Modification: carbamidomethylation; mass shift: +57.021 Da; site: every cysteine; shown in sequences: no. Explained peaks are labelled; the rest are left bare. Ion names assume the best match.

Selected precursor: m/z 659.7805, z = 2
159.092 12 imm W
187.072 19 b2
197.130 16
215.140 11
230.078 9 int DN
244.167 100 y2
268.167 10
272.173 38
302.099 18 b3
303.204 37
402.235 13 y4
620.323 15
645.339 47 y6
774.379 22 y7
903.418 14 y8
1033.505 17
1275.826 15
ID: ADDNEEGWSAPK
P(correct): 99%
Modifications: none | Calculated monoisotopic mass: 1317.5473 Da | Precursor error: -0.7 ppm | Share of listed intensity explained: 61% | Residues the ladder does not order: A1-D2, G7-W8, S9-A10, P11-K12

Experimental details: Conditions of this sample: organism: Thalassiosira pseudonana; strain: CCMP1335; material: whole cells; treatment: cobalt added (no zinc); time: log phase; medium: EDTA-buffered trace metal seawater medium. Enzymatic digestion was performed using trypsin. Recorded on Q Exactive.